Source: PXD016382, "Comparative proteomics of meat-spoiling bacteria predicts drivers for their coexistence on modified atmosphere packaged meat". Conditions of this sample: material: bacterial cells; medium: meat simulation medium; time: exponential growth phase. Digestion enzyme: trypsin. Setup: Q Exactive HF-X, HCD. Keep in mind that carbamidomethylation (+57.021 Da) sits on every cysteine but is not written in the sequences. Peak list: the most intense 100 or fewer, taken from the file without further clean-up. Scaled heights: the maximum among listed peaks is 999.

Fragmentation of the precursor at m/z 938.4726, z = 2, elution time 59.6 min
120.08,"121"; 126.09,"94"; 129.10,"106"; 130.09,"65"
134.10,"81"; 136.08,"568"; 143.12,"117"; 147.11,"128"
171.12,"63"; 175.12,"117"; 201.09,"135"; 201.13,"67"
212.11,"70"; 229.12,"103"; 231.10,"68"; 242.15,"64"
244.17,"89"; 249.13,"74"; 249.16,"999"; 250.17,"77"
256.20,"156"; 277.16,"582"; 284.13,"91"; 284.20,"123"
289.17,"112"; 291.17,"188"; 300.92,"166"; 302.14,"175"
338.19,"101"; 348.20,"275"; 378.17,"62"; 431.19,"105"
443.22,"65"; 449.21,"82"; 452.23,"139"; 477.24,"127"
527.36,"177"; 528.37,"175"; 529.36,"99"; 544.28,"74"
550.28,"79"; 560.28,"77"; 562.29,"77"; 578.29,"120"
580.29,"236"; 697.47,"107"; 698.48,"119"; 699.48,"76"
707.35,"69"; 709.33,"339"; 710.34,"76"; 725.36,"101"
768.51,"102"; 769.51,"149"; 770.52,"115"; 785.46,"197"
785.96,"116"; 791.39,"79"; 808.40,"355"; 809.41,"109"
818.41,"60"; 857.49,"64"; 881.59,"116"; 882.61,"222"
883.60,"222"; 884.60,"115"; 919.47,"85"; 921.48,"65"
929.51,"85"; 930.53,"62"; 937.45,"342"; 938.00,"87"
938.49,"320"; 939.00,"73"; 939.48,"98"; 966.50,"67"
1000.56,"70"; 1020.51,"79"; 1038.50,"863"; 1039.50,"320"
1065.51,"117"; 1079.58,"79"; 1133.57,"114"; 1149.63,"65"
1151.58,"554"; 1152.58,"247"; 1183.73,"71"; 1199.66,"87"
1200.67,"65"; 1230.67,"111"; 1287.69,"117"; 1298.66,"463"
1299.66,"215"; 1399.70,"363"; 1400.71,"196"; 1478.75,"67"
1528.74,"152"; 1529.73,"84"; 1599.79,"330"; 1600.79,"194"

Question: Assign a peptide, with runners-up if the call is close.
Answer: YIAETFLTEVEQYNR
How sure: 99%
Other possibilities: none found

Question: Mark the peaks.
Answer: F immonium (120.08) | Y immonium (136.08) | y1 (175.12) | int AE (201.09) | int EV-CO (201.13) | int EV (229.12) | int ET (231.10) | int TF (249.13) | a2 (249.16) | a2 isotope (250.17) | b2 (277.16) | int AET-H2O (284.13) | y2 (289.17) | int AET (302.14) | b3 (348.20) | int ETF (378.17) | int AETF (449.21) | y3 (452.23) | b4 (477.24) | b5-H2O (560.28) | b5 (578.29) | y4 (580.29) | b6-H2O (707.35) | y5 (709.33) | y5 isotope (710.34) | b6 (725.36) | y13-H2O++ (791.39) | y6 (808.40) | y6 isotope (809.41) | b8-H2O (921.48) | y8 (1038.50) | y8 isotope (1039.50) | y9-H2O (1133.57) | y9 (1151.58) | y9 isotope (1152.58) | y10 (1298.66) | y10 isotope (1299.66) | y11 (1399.70) | y11 isotope (1400.71) | y12 (1528.74) | y12 isotope (1529.73) | y13 (1599.79) | y13 isotope (1600.79)

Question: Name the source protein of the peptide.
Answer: Purine nucleoside phosphorylase DeoD-type (deoD, A0AAW9K0Y2, Carnobacterium maltaromaticum), residues 27 to 41.